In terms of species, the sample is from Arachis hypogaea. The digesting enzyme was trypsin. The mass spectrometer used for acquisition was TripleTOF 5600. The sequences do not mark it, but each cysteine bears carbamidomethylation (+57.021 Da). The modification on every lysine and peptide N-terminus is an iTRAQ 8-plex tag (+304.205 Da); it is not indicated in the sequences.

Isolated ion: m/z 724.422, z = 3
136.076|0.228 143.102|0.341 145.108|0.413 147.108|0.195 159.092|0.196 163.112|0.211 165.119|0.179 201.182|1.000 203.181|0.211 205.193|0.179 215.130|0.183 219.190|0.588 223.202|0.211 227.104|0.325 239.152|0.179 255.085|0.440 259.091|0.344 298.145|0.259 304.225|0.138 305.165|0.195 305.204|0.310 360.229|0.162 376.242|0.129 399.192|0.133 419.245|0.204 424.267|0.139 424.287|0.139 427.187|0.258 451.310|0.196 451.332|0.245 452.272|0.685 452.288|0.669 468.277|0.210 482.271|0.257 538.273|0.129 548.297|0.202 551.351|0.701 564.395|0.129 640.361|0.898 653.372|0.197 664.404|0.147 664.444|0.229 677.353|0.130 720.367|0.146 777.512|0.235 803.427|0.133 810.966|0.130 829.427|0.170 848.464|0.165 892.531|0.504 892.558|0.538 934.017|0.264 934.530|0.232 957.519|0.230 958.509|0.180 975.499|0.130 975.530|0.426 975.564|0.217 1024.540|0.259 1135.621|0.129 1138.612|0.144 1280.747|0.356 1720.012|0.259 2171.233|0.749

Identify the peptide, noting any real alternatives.
1. FVILDVRPEAEFK: 0.99

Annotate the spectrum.
424.287 a1
451.310 y1
452.288 b1
482.271 internal VRPE
551.351 b2
640.361 y8^2+
664.444 b3
777.512 b4
810.966 y11^2+
892.531 b5
1720.012 y12

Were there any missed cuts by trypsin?
Zero.

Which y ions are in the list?
y1, y8, y11 and y12.

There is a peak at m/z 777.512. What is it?
m/z 777.512: b4, the first 4 residues (FVIL), charge 1+.

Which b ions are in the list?
b1, b2, b3, b4 and b5.